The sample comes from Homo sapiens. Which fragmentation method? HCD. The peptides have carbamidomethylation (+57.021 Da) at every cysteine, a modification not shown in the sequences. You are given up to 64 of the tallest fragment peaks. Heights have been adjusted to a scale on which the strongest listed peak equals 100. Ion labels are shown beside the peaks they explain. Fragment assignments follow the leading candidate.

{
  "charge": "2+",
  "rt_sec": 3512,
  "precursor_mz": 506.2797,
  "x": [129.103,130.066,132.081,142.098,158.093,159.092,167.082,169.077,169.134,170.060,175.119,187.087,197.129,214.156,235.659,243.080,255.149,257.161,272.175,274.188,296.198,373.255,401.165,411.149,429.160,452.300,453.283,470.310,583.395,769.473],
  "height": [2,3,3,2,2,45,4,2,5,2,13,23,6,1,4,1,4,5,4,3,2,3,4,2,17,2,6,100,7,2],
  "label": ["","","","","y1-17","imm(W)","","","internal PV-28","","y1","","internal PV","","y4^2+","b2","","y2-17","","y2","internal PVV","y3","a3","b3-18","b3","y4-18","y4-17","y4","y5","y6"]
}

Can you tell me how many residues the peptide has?
Peptide length = 8 residues.

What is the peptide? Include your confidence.
[Gln->pyro-Glu]-QMWLPVVR (very strong, 99%)

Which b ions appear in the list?
b2 and b3.

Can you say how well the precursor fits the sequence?
The deviation from the calculated m/z of 506.2759 is +7.6 ppm.

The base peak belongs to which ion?
You are looking at y4 at m/z 470.310, which corresponds to the last 4 residues (PVVR), charge 1+.

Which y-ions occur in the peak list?
y1, y2, y3, y4, y5 and y6.